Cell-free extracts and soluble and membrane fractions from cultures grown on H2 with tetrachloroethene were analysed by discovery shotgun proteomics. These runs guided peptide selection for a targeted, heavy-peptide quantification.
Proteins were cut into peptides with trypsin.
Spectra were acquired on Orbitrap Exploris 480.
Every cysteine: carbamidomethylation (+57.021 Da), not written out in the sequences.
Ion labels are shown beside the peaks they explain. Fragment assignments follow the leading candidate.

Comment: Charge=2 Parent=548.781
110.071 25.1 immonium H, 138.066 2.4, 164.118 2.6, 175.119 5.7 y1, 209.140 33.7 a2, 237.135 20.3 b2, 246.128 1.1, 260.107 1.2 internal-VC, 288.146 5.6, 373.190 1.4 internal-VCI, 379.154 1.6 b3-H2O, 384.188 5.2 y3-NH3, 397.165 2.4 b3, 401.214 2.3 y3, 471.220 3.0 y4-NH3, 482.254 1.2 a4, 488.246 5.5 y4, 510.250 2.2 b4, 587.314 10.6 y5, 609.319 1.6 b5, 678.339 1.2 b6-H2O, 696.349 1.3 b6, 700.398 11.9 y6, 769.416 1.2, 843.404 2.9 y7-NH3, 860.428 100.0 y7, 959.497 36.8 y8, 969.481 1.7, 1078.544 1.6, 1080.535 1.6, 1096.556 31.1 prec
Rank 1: HVCIVSPER (high, 99%)
Mods: only the fixed ones
Observed mass: 1095.547 Da
Cleavage: one end was not made by the enzyme